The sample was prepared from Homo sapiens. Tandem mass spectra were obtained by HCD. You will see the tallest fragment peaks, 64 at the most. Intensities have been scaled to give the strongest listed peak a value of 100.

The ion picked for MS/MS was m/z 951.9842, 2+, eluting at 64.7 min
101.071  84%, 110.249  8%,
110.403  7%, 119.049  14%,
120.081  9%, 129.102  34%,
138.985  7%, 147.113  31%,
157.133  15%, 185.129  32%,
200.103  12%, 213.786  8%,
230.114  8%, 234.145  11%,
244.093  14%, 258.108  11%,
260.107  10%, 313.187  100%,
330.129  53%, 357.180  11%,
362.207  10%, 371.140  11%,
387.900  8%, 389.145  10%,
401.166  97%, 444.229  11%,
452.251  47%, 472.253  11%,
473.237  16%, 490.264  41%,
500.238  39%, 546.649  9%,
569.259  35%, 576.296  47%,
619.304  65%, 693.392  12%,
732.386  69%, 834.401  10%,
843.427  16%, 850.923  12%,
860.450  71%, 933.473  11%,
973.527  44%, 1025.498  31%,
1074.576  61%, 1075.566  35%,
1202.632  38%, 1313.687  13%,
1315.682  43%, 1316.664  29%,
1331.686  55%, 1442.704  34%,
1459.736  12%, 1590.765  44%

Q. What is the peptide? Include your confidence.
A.
1) LAQMQEQTLQLEQQSK | confident, 99%

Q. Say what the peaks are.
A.
imm Q: 101.071
y(1)-H2O: 129.102
y(1): 147.113
a(2): 157.133
b(2): 185.129
internal AQ: 200.103
internal QT: 230.114
y(2): 234.145
internal QE: 258.108
internal QM: 260.107
b(3): 313.187
y(3): 362.207
b(4): 444.229
y(4)-H2O: 472.253
y(4)-NH3: 473.237
y(4): 490.264
y(5): 619.304
y(6): 732.386
y(7)-NH3: 843.427
y(14)-H2O 2+: 850.923
y(7): 860.450
y(8): 973.527
b(9)-H2O: 1025.498
y(9): 1074.576
y(10): 1202.632
y(11)-H2O: 1313.687
y(11): 1331.686
y(12)-NH3: 1442.704
y(12): 1459.736
y(13): 1590.765

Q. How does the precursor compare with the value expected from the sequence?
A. The error is +1.1 ppm relative to the theoretical m/z of 951.9831.

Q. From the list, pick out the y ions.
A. y1, y2, y3, y4, y5, y6, y7, y8, y9, y10, y11, y12 and y13.

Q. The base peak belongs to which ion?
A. At m/z 313.187: b(3), corresponding to the first 3 residues (LAQ), charge 1+.

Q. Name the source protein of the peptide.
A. ATPase family AAA domain-containing protein 3A (ATAD3A, Q9NVI7), residues 77 to 92; the same sequence is also encoded elsewhere (other genes: 2).